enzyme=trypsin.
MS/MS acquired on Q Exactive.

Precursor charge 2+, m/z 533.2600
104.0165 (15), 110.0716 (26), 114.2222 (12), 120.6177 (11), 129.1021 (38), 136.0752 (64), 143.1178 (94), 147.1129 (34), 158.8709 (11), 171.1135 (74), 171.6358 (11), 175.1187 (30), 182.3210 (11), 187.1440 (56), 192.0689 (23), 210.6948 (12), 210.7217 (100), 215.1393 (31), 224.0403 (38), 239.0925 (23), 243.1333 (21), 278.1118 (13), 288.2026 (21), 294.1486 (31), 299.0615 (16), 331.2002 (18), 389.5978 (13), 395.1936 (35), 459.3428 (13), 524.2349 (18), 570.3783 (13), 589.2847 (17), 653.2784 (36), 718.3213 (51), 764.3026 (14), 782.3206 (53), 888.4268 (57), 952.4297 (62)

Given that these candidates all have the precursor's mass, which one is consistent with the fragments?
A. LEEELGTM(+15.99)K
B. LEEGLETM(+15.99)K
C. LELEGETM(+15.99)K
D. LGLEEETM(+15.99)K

Choice D (LGLEEETM(+15.99)K). The b and y ion matches total 5 for A, 6 for B, 6 for C and 8 for D.

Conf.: 0.99
Peak annotations: 143.12: a2, 171.11: b2, 952.43: y8, 888.43: y8-CH4SO, 782.32: y6, 718.32: y6-CH4SO, 129.10: y1-H2O, 653.28: y5, 395.19: y3, 147.11: y1, 294.15: y2, 524.23: y4, 589.28: y5-CH4SO, 764.30: y6-H2O